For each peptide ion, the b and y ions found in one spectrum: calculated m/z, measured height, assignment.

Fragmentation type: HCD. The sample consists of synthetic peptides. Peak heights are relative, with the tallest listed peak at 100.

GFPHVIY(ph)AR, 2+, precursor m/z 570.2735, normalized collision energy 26
205.097 1 b2
419.702 7 y6^2
439.209 3 b4
468.229 100 y7^2
489.186 3 y3
538.277 4 b5
541.763 1 y8^2
602.270 12 y4
701.338 15 y5
838.397 6 y6
935.450 4 y7

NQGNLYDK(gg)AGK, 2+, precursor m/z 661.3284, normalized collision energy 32
147.113 6 y1
204.134 25 y2
243.109 46 b2
275.171 24 y3
300.130 12 b3
414.173 10 b4
517.309 34 y4
527.257 6 b5
604.307 10 y10^2
632.336 40 y5
795.400 70 y6
908.484 32 y7
1022.527 28 y8
1079.548 100 y9

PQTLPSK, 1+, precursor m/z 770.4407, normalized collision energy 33
147.113 7 y1
226.119 50 b2
234.145 10 y2
327.166 100 b3
331.198 85 y3
440.250 33 b4
444.282 17 y4
537.303 3 b5
545.329 14 y5
624.335 3 b6
673.388 4 y6

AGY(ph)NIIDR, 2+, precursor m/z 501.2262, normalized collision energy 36
129.066 18 b2
175.119 100 y1
290.146 61 y2
372.096 36 b3
403.230 98 y3
465.708 2 y7^2
486.138 22 b4
516.314 44 y4
599.223 2 b5
630.357 66 y5
873.387 34 y6
930.408 30 y7

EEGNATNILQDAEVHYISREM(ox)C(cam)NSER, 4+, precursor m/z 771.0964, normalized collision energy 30
175.119 29 y1
259.092 41 b2
316.114 14 b3
430.157 3 b4
501.194 12 b5
505.237 3 y4
533.233 21 y12^3
592.743 14 y9^2
632.949 26 y15^3
649.285 24 y10^2
665.267 3 y5
671.291 21 y16^3
713.978 33 y17^3
730.816 71 y11^2
751.672 79 y18^3
789.367 24 y19^3
799.346 69 y12^2
827.381 24 y20^3
848.880 43 y13^2
861.064 26 y21^3
913.401 38 y14^2
942.453 7 b9
948.920 57 y15^2
1006.433 100 y16^2
1070.463 93 y17^2
1127.005 100 y18^2
1183.547 12 y19^2
1240.568 10 y20^2

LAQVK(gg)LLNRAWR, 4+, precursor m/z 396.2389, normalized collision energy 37
175.119 28 y1
185.128 12 b2
294.672 2 y4^2
313.187 14 b3
351.693 15 y5^2
361.198 7 y2
408.235 49 y6^2
432.235 14 y3
464.777 100 y7^2
585.846 24 y8^2
635.381 23 y9^2
699.410 2 y10^2
702.379 2 y5
815.464 2 y6
928.548 2 y7

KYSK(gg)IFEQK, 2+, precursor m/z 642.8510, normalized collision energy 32
147.113 42 y1
275.171 39 y2
292.166 18 b2
379.198 9 b3
404.214 14 y3
497.272 5 y7^2
505.769 9 b7^2
551.282 56 y4
578.803 7 y8^2
621.336 19 b4
664.366 28 y5
734.420 39 b5
881.488 32 b6
906.504 21 y6
993.536 100 y7
1010.531 54 b7
1138.589 28 b8
1156.600 70 y8

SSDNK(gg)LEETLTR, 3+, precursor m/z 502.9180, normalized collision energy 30
175.071 22 b2
175.119 14 y1
195.129 4 y3^2
245.653 7 y4^2
276.167 34 y2
290.098 4 b3
323.643 7 b5^2
389.251 41 y3
404.141 9 b4
490.298 76 y4
552.306 8 y8^2
609.328 5 y9^2
619.341 100 y5
646.279 28 b5
666.841 7 y10^2
710.357 6 y11^2
748.384 89 y6
759.363 19 b6
861.468 31 y7
888.406 6 b7

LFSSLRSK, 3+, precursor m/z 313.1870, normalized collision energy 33
147.113 39 y1
234.145 14 y2
295.685 15 y5^2
339.201 12 y6^2
390.246 18 y3
503.330 36 y4
590.362 71 y5
677.394 100 y6

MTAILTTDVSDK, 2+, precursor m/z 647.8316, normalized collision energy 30
147.113 4 y1
233.095 28 b2
262.140 4 y2
304.133 41 b3
349.172 16 y3
417.217 20 b4
439.727 2 y8^2
448.240 12 y4
530.301 5 b5
563.267 9 y5
664.315 21 y6
765.362 77 y7
878.447 100 y8
991.531 33 y9
1062.568 48 y10
1163.615 13 y11

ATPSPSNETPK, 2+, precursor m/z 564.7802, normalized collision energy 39
147.113 7 y1
173.092 18 b2
244.166 29 y2
345.213 12 y3
386.695 43 y7^2
430.211 4 y8^2
478.738 5 y9^2
588.299 7 y5
675.331 23 y6
772.384 100 y7
859.416 42 y8
956.468 31 y9

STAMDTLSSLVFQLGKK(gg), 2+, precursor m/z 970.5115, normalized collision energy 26
260.124 16 b3
261.156 29 y1
389.251 11 y2
391.165 7 b4
446.272 69 y3
506.192 14 b5
559.356 40 y4
607.239 17 b6
687.415 32 y5
720.323 19 b7
775.433 11 y13^2
807.355 14 b8
834.483 79 y6
840.953 17 y14^2
876.472 25 y15^2
926.995 4 y16^2
933.552 58 y7
1007.471 11 b10
1046.636 19 y8
1133.668 42 y9
1220.700 100 y10
1333.784 34 y11
1381.667 8 b13
1434.832 25 y12
1494.751 14 b14
1549.858 13 y13
1679.867 6 b16